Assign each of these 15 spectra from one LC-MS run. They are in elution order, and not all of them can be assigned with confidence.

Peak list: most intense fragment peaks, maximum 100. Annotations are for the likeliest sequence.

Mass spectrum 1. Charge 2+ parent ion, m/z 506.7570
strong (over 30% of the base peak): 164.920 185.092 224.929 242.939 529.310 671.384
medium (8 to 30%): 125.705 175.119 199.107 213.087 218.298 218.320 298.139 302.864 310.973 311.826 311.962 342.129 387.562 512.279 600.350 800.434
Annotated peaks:
y4 529.31
y5 +A 600.35
y6 +A 671.38
y7 +E 800.43
b2 +DP 213.09
b3 +E 342.13
y4-NH3 512.28
a2 185.09
int PEA 298.14
Possible peptides:
#1 DPEAAPERK (prob. 99%)
Explained intensity: 43% | Bond coverage: 4 of 8 | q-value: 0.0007 | Measured neutral mass: 1011.499 Da | Termini: one end was not made by the enzyme

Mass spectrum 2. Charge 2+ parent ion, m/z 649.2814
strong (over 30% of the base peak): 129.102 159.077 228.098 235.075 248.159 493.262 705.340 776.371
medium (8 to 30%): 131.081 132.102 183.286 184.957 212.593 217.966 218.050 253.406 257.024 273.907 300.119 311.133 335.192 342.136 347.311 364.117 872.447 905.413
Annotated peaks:
y2 +TK 248.16
y3 +S 335.19
y5 +SA 493.26
y7 +PD 705.34
y8 +A 776.37
y9 +E 905.41
b2 +SA 159.08
y1-H2O 129.10
b3-H2O 228.10
a2 131.08
int SM(+15.99) 235.08
int PDS 300.12
int SM(+15.99)E 364.12
Possible peptides:
#1 SASM(+15.99)EAPDSASTK (prob. 99%)
Explained intensity: 67% | Bond coverage: 7 of 12 | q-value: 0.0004 | Measured neutral mass: 1296.548 Da | Termini: one end was not made by the enzyme

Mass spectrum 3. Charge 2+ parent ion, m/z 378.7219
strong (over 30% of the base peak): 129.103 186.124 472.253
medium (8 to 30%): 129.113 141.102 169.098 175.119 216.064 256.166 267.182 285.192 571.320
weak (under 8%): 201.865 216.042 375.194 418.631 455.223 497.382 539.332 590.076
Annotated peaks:
y1 +R 175.12
y3 +AE 375.19
y4 +P 472.25
y5 +V 571.32
b2 +GK 186.12
b3 +V 285.19
y4-NH3 455.22
b2-NH3 169.10
b3-H2O 267.18
imm R 129.11
Possible peptides:
#1 GKVPAER (prob. 95%)
Explained intensity: 64% | Bond coverage: 4 of 6 | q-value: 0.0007 | Measured neutral mass: 755.429 Da | Termini: one end was not made by the enzyme

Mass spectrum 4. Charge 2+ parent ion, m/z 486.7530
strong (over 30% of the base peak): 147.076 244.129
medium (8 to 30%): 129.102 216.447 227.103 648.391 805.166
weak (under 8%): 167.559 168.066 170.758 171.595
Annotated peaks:
y1 +Q 147.08
b2 +KD 244.13
b2-NH3 227.10
Possible peptides:
#1 KDLKPEDQ (prob. 65%)
#2 something else (prob. 35%)
Measured neutral mass: 971.491 Da

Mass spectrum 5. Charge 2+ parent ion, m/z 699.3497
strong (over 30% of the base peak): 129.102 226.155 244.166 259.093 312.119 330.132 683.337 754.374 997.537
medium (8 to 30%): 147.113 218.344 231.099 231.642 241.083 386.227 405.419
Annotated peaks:
y1 +K 147.11
y2 +P 244.17
y9 997.54
b2 +EE 259.09
b3 +A 330.13
b7 754.37
y1-H2O 129.10
y2-H2O 226.16
b2-H2O 241.08
b3-H2O 312.12
a2 231.10
int PKQEEA 683.34
Possible peptides:
#1 EEAAPKQEEAAPK (prob. 99%)
Explained intensity: 90% | Bond coverage: 6 of 12 | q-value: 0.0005 | Measured neutral mass: 1396.685 Da | Termini: one end was not made by the enzyme

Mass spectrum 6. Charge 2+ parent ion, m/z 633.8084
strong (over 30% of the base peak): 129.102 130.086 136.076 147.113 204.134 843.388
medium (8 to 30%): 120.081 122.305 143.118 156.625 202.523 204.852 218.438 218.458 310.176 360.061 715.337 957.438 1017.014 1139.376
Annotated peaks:
y1 +K 147.11
y2 +Y 310.18
b7 715.34
b8 +Q 843.39
b9 +N 957.44
y1-H2O 129.10
y1-NH3 130.09
imm Y 136.08
Possible peptides:
#1 GDARDSLQNYK (prob. 90%)
Explained intensity: 60% | Bond coverage: 4 of 10 | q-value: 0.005 | Measured neutral mass: 1265.602 Da | Termini: one end was not made by the enzyme

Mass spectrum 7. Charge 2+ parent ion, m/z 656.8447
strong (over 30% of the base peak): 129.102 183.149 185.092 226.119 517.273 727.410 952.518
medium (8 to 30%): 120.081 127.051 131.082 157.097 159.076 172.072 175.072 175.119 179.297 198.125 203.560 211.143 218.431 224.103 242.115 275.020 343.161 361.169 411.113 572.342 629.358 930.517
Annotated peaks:
y1 +R 175.12
y5 517.27
y7 +PI 727.41
y9 +PQ 952.52
b2 +GT 159.08
b4 +TT 361.17
b3-H2O 242.12
b4-H2O 343.16
a2 131.08
int PS-CO 157.10
int PI-CO 183.15
int PS 185.09
int PQ-CO 198.13
int PI 211.14
int PQ 226.12
Possible peptides:
#1 GTTTPQPIPSGTR (prob. 90%)
Explained intensity: 66% | Bond coverage: 5 of 12 | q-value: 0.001 | Measured neutral mass: 1311.675 Da | Termini: one end was not made by the enzyme

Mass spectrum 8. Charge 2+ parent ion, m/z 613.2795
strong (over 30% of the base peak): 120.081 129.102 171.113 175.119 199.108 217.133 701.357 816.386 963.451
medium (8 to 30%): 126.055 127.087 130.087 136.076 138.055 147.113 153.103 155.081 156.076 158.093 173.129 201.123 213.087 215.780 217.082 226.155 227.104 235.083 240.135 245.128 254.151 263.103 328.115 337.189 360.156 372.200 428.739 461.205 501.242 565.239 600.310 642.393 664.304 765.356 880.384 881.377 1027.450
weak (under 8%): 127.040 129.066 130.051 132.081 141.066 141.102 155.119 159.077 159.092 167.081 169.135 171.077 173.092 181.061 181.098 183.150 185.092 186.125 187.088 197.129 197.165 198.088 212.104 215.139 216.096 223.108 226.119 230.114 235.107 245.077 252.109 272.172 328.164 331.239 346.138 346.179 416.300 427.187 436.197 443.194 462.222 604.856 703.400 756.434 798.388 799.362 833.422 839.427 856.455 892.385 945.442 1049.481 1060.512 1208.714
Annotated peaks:
y1 +R 175.12
y3 +NM(+15.99) 436.20
y4 +E 565.24
y5 +V 664.30
y6 +T 765.36
y7 +D 880.38
y8 +F 1027.45
b2 +TP 199.11
b3 +F 346.18
b4 +D 461.21
y1-NH3 158.09
y3-CH4SO 372.20
y4-CH4SO 501.24
y5-CH4SO 600.31
y6-CH4SO 701.36
y7-CH4SO 816.39
y8-CH4SO 963.45
y9-CH4SO 1060.51
b2-H2O 181.10
b3-H2O 328.16
b4-H2O 443.19
a2 171.11
int PFD 360.16
imm F 120.08
Possible peptides:
#1 TPFDTVENM(+15.99)R (prob. 99%)
Explained intensity: 47% | Bond coverage: 7 of 9 | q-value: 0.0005 | Measured neutral mass: 1224.544 Da | Termini: one end was not made by the enzyme

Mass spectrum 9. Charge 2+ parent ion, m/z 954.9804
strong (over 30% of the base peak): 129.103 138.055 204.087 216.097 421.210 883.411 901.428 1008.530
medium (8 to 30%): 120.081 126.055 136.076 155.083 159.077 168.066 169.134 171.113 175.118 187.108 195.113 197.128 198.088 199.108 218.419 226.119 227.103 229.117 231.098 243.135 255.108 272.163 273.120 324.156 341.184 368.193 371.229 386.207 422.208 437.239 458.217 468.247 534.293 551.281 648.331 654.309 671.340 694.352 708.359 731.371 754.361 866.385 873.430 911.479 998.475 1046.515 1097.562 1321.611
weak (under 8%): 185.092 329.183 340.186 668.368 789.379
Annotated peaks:
y9 911.48
y10 +P 1008.53
b3 +KLE 371.23
b6 +NGE 671.34
b8 +TE 901.43
b9 +P 998.48
b12 +PPE 1321.61
y5-NH3 458.22
b4-NH3 468.25
b6-NH3 654.31
b7-H2O 754.36
b8-H2O 883.41
a8 873.43
int NTG-H2O 255.11
int NTG 273.12
int EPP 324.16
int LNT 329.18
int PEL 340.19
int PPEL 437.24
int PPPEL 534.29
int PPELN 551.28
int PPPELN 648.33
Possible peptides:
#1 KLENGETEPPPELNTGIA (prob. 90%)
Explained intensity: 40% | Bond coverage: 5 of 17 | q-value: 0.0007 | Measured neutral mass: 1907.946 Da | Termini: one end was not made by the enzyme

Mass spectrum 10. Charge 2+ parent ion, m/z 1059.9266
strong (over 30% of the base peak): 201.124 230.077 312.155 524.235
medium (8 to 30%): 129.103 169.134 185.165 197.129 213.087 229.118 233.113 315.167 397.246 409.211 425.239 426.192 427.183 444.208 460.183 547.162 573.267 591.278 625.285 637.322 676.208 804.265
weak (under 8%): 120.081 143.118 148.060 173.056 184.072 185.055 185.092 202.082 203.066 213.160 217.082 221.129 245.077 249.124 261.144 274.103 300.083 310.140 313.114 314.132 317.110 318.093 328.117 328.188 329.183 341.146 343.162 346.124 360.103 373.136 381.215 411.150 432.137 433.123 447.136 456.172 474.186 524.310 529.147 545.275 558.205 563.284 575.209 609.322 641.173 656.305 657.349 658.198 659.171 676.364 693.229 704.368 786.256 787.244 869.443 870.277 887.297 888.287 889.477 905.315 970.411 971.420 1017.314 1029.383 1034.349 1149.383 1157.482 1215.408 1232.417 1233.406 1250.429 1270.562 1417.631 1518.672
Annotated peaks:
y2 +VD 233.11
y6 657.35
b2 +ND 230.08
b3 +S 317.11
b4 +D 432.14
b5 +D 547.16
b6 +E 676.21
b7 +Q 804.27
b8 +T 905.32
b9 +E 1034.35
b10 +D 1149.38
b11 +T 1250.43
y3-H2O 328.19
b3-NH3 300.08
b6-H2O 658.20
b7-H2O 786.26
b7-NH3 787.24
b8-H2O 887.30
b8-NH3 888.29
b11-H2O 1232.42
b11-NH3 1233.41
a2 202.08
int PDP 310.14
int DPV 312.16
int DSD 318.09
int TED-H2O 328.12
int TED 346.12
int DDE 360.10
int DEQ 373.14
int PDPV 409.21
int PVDI 425.24
int DPVD 427.18
int DSDD 433.12
int SDDE 447.14
int DEQT 474.19
int PDPVD 524.24
int PVDIV 524.31
int PDPVDI 637.32
Possible peptides:
#1 NDSDDEQTEDTPDPVDIVD (prob. 99%)
Explained intensity: 49% | Bond coverage: 12 of 18 | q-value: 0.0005 | Measured neutral mass: 2117.839 Da | Termini: one end was not made by the enzyme

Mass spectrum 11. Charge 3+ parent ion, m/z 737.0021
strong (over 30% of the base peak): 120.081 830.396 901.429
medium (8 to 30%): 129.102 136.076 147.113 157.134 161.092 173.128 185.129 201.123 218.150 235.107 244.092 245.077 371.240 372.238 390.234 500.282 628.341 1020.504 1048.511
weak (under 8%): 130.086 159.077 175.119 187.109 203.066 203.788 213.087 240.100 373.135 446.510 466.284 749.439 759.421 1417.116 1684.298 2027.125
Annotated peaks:
y2 +AA 161.09
b3 +RTI 371.24
b4 +E 500.28
b5 +Q 628.34
b7 +SD 830.40
b8 +A 901.43
b9 +F 1048.51
a9 1020.50
int LA-CO 157.13
int LA 185.13
int SD 203.07
int DQ 244.09
int DE 245.08
int EDQ 373.14
imm F 120.08
Possible peptides:
#1 RTIEQSDAFGDEDQDEVLAA (prob. 90%)
Explained intensity: 65% | Bond coverage: 7 of 19 | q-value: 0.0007 | Measured neutral mass: 2207.984 Da | Termini: one end was not made by the enzyme

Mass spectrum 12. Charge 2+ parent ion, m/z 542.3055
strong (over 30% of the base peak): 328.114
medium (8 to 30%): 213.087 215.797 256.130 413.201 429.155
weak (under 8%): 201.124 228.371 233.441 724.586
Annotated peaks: none made
Possible peptides: none found
Measured neutral mass: 1082.596 Da

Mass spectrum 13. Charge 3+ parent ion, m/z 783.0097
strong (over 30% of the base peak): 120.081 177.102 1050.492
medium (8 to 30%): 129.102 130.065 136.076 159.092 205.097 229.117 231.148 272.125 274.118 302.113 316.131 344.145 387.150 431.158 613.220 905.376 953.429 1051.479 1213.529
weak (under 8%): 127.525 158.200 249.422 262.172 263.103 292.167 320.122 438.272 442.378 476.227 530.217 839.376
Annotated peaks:
y3 +YKK 438.27
y7 839.38
y9 +GG 953.43
y10 +P 1050.49
y11 +Y 1213.53
b2 +GF 205.10
b3 +D 320.12
y1-H2O 129.10
b3-H2O 302.11
a2 177.10
int DI 229.12
int FD 263.10
int DGV 272.13
int YK 292.17
int WE 316.13
int DID 344.15
int DGVD 387.15
int DWE 431.16
imm F 120.08
imm Y 136.08
imm W 159.09
Possible peptides:
#1 GFDGVDIDWEYPGGNGDDYKK (prob. 90%)
Explained intensity: 80% | Bond coverage: 7 of 20 | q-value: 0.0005 | Measured neutral mass: 2346.007 Da | Termini: one end was not made by the enzyme

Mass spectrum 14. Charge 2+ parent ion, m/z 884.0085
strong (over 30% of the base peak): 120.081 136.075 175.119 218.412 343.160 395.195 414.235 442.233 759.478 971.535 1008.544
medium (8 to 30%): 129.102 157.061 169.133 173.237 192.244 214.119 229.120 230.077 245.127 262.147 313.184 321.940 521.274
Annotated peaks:
y1 +R 175.12
y2 +S 262.15
y7 759.48
y9 +PD 971.54
b2 +ID 229.12
b3 +N 343.16
b4 +V 442.23
b9 1008.54
y2-NH3 245.13
a4 414.24
int NV 214.12
int DN 230.08
int NVV 313.18
Possible peptides:
#1 IDNVVVRPDGTLLLSR (prob. 90%)
Explained intensity: 62% | Bond coverage: 7 of 15 | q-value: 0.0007 | Measured neutral mass: 1766.002 Da | Termini: one end was not made by the enzyme

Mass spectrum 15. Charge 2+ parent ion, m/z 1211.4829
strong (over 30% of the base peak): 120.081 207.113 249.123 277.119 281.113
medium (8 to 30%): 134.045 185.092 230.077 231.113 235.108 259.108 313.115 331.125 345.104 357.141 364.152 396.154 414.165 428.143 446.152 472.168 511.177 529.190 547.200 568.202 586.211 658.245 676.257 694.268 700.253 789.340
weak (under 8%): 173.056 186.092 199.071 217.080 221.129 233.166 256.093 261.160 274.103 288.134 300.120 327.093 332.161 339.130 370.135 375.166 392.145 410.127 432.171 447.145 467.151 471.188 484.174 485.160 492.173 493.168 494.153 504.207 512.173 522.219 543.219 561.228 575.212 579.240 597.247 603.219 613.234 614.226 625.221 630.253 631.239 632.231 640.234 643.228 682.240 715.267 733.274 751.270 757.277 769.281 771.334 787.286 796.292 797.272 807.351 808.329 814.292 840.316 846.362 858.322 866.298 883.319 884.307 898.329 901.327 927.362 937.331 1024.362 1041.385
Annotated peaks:
y1 +D 134.05
y2 +F 281.11
b2 +DG 173.06
b3 +G 230.08
b4 +D 345.10
b5 +T 446.15
b6 +T 547.20
b7 +F 694.27
b8 +I 807.35
y3-H2O 392.15
b4-H2O 327.09
b5-H2O 428.14
b6-H2O 529.19
b7-H2O 676.26
b8-H2O 789.34
b9-H2O 846.36
int GDT-H2O 256.09
int GDT 274.10
int GGDT 331.13
int PSGD 357.14
int SFE 364.15
int PSGDD 472.17
imm F 120.08
Possible peptides:
#1 DGGDTTFIGGPSGDDGGNSASFEFD (prob. 90%)
Explained intensity: 40% | Bond coverage: 9 of 24 | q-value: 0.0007 | Measured neutral mass: 2420.951 Da | Termini: one end was not made by the enzyme

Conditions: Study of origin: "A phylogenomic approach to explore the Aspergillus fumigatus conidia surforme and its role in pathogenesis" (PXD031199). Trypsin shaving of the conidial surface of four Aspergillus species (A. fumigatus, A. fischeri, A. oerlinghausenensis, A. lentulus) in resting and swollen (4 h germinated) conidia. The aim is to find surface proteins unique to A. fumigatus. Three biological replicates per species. Experimental condition: material: conidial surface peptides (trypsin shaving); medium: potato dextrose agar. Proteins were subjected to digestion with trypsin. Measurements were performed with Q Exactive HF as the instrument.